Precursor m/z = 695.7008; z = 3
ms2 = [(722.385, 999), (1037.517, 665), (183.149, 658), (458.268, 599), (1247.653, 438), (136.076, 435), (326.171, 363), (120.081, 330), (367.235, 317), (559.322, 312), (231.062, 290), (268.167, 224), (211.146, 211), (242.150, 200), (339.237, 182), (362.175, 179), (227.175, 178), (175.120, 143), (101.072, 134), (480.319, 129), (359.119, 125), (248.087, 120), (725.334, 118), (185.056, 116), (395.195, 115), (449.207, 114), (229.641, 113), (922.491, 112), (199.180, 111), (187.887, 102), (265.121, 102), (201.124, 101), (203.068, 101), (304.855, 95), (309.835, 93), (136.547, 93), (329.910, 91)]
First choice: DDQPIGVIPIDSIYTPVSR
Chance of being right: 99%
Precursor mass error: +0.8 ppm | Taxon: Bacillus subtilis | Stretches of unproven order: P4-V7, P9-I10, S12-I13, P16-S18
Peak labels: 175.120 is y1+ | 458.268 is y4+ | 229.641 is y4++ | 559.322 is y5+ | 722.385 is y6+ | 922.491 is y8+ | 1037.517 is y9+ | 1247.653 is y11+ | 231.062 is b2+ | 359.119 is b3+ | 725.334 is b7+ | 203.068 is a2+ | 201.124 is internal SI | 326.171 is internal PID | 367.235 is internal PIGV | 480.319 is internal PIGVI | 101.072 is imm Q | 136.076 is imm Y

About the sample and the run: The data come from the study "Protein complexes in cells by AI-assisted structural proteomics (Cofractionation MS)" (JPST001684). The sample originates from Bacillus subtilis subsp. subtilis str. 168. Conditions of this sample: strain: 168. For digestion, trypsin was used. The data come from Q Exactive.